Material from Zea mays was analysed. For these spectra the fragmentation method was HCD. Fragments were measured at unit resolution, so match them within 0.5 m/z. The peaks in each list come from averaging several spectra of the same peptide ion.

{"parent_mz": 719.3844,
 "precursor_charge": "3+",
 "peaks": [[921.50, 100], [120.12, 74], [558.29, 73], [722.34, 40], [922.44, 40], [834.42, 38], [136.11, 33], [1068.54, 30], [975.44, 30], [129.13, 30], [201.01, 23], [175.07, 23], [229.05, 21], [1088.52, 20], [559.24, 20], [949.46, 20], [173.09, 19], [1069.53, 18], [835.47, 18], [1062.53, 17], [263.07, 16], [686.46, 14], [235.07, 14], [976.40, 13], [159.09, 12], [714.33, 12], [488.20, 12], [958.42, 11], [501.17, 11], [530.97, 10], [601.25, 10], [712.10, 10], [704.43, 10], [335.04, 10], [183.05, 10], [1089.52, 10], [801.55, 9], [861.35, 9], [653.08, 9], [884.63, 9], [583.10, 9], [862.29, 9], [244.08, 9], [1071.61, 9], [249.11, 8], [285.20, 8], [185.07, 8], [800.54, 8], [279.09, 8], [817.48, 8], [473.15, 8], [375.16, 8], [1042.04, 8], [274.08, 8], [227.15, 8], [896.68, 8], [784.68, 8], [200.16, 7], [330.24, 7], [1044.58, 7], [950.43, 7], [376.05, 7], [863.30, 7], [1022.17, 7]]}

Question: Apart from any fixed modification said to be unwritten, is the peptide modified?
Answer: Negative.

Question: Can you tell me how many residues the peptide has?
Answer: 18 residues in total.

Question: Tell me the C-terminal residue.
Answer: Arginine, symbol R.

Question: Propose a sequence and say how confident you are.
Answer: IDEDKLFNLFSLYGNIVR
Chance of being right: 0.99

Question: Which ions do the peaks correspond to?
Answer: 120.12 -> immonium F, 136.11 -> immonium Y, 175.07 -> y1, 201.01 -> a2, 229.05 -> b2, 274.08 -> y2, 330.24 -> a3, 473.15 -> b4, 488.20 -> b8^2, 501.17 -> y4, 558.29 -> y5, 559.24 -> y5+i, 601.25 -> b5, 714.33 -> b6, 722.34 -> y12^2, 834.42 -> y7, 835.47 -> y7+i, 861.35 -> b7, 921.50 -> y8, 922.44 -> y8+i, 958.42 -> b8-NH3, 975.44 -> b8, 976.40 -> b8+i, 1022.17 -> y17^2, 1068.54 -> y9, 1069.53 -> y9+i, 1088.52 -> b9, 1089.52 -> b9+i

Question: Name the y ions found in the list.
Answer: y1, y2, y4, y5, y7, y8, y9, y12 and y17.

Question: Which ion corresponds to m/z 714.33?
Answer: m/z 714.33 represents b6, namely the first 6 residues (IDEDKL), charge 1+.

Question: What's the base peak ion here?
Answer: At m/z 921.50 the ion is y8, which denotes the last 8 residues (SLYGNIVR), charge 1+.